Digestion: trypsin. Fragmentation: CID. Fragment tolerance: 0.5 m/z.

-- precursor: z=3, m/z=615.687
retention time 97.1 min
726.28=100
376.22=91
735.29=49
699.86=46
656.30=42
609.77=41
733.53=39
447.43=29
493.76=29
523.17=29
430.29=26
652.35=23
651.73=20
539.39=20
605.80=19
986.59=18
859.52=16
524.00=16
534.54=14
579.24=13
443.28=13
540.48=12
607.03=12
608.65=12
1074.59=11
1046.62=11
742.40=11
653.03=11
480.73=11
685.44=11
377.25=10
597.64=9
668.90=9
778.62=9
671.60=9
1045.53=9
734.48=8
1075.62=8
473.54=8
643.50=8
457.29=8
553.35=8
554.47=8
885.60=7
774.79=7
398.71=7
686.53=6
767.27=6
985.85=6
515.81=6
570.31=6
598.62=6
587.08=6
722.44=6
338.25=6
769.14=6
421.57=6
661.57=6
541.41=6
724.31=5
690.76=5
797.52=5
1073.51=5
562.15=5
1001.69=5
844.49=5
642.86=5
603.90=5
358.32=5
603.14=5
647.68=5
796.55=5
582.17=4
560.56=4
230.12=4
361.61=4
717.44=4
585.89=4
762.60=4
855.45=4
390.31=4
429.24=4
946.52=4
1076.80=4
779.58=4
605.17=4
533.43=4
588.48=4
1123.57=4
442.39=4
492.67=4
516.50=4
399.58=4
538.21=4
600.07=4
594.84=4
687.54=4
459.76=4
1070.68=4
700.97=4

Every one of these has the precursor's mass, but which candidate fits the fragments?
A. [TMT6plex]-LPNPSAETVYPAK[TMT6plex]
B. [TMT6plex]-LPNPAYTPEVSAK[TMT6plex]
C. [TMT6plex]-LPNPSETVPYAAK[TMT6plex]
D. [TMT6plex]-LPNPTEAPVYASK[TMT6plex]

[TMT6plex]-LPNPAYTPEVSAK[TMT6plex], labeled B. Matched b and y ions by option: 5 for A, 15 for B, 6 for C and 8 for D.

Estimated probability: 99%
Assigned peaks: 376.22 [y1], 377.25 [y1+i], 430.29 [y6^2 or y2-17], 443.28 [b6^2], 447.43 [y2], 480.73 [y7^2], 493.76 [b7^2], 534.54 [y3], 609.77 [parent-18^3], 656.30 [b10^2], 699.86 [b11^2], 722.44 [b5], 726.28 [b12-18^2], 735.29 [b12^2], 762.60 [y5], 859.52 [y6], 885.60 [b6], 986.59 [b7], 1123.57 [y8]